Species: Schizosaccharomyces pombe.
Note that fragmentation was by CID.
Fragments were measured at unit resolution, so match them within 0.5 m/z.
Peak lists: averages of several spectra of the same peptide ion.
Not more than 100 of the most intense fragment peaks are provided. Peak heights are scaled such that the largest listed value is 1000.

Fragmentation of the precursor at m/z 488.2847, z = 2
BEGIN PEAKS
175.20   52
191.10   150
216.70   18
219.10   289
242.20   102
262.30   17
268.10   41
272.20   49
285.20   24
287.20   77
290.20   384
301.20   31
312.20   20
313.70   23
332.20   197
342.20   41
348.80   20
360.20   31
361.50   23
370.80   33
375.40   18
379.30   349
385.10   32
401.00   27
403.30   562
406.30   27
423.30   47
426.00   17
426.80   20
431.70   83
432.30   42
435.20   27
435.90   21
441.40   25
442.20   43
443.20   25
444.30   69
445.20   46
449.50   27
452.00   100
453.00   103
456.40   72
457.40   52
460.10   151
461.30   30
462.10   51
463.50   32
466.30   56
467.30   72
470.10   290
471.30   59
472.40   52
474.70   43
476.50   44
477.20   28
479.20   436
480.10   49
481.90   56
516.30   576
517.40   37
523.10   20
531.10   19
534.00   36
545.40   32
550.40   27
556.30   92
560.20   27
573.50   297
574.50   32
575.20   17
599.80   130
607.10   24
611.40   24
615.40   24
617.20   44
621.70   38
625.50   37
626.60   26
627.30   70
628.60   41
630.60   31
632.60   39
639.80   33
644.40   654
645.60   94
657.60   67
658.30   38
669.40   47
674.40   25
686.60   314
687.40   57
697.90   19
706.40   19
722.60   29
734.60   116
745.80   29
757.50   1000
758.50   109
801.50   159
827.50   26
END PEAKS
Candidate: AFLQLLDR
P(correct): 99%
Formula: C45H74N12O12
Theoretical neutral mass: 974.5549 Da
Matched intensity: 64%
Backbone bonds with an ion: 7 of 7
Protein match: Uncharacterized metal transporter C1020.03 (SPCC1020.03, O59758)
Residues: 286-293
Taxon: Schizosaccharomyces pombe
Order taken from the database: none
Assigned peaks: y1 +R 175.20 | y2 +D 290.20 | y3 +L 403.30 | y4 +L 516.30 | y5 +Q 644.40 | y6 +L 757.50 | y6++ 379.30 | y7++ +F 453.00 | b2 +AF 219.10 | b3 +L 332.20 | b5 +QL 573.50 | b6 +L 686.60 | b7 +D 801.50 | y2-H2O 272.20 | b5-NH3 556.30 | b6-NH3 669.40 | a2 191.10 | precursor-H2O++ 479.20 | y4 iso1 517.40 | b5 iso1 574.50 | y5 iso1 645.60 | b6 iso1 687.40 | y6 iso1 758.50